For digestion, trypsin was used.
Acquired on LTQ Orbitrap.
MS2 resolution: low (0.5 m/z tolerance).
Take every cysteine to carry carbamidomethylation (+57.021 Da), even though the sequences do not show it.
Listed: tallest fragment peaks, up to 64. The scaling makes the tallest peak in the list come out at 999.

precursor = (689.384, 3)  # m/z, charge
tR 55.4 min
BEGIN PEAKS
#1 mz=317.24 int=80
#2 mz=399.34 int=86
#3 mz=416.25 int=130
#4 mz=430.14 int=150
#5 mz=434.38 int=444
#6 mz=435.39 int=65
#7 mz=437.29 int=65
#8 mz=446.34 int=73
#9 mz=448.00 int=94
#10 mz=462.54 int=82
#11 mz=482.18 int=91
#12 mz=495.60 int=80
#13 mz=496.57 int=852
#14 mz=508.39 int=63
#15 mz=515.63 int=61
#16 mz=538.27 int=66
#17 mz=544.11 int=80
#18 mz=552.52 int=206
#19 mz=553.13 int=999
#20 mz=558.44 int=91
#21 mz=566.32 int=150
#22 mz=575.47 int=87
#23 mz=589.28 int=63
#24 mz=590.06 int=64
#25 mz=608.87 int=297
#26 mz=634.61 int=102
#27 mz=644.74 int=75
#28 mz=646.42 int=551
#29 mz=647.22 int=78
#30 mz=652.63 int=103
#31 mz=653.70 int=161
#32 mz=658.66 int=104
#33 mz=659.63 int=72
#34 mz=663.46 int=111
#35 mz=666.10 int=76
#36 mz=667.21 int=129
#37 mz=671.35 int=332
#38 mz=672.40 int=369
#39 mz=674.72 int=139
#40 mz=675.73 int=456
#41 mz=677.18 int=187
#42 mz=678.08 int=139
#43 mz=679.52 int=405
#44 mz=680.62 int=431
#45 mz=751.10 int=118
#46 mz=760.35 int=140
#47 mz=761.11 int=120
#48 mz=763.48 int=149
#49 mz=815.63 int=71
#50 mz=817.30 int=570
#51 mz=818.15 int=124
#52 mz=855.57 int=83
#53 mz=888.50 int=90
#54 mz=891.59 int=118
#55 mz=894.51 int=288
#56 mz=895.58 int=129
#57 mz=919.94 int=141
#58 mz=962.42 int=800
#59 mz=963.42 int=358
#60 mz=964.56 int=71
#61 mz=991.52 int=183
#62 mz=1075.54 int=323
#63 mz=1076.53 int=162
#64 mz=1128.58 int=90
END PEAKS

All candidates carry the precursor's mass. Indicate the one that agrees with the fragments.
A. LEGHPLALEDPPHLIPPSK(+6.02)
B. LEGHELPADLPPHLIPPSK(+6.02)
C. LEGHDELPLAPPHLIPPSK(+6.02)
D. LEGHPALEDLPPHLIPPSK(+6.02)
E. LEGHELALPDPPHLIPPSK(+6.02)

B, peptide LEGHELPADLPPHLIPPSK(+6.02).

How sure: very strong
Assignments:
- 399.34: y7 2+
- 416.25: y4-H2O
- 434.38: y4
- 435.39: y4 isotope
- 437.29: b4
- 448.00: y8 2+
- 482.18: b9 2+
- 496.57: y9 2+
- 544.11: y15 3+ or y10-H2O 2+
- 553.13: y10 2+
- 566.32: b5
- 608.87: y17 3+
- 679.52: b6
- 751.10: y14 2+
- 760.35: b14 2+
- 815.63: y15 2+
- 817.30: b15 2+
- 894.51: y8
- 895.58: y8 isotope
- 962.42: b9
- 963.42: b9 isotope
- 991.52: y9
- 1075.54: b10
- 1076.53: b10 isotope